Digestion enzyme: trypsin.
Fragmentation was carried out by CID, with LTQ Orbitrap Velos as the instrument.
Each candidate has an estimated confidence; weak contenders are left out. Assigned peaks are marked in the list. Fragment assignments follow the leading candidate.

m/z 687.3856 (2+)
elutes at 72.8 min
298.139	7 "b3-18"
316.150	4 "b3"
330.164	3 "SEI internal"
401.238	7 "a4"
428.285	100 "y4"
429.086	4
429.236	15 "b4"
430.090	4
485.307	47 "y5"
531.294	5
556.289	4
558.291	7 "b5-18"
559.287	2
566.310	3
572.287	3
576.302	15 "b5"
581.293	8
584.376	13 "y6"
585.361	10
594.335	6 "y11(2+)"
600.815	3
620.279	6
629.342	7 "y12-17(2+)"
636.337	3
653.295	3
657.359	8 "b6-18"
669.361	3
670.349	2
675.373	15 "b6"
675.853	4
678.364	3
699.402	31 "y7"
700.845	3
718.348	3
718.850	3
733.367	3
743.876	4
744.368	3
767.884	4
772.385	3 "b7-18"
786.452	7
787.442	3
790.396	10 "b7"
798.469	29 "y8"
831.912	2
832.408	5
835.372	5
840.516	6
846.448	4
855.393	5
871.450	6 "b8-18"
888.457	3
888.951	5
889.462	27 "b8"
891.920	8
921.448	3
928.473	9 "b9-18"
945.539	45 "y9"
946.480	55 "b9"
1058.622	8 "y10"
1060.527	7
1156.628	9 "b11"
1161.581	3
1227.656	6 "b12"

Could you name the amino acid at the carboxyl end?
Residue: lysine (K).

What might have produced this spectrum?
VSEIFVDVGPIAK, probability 99%

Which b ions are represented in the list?
b3, b4, b5, b6, b7, b8, b9, b11 and b12.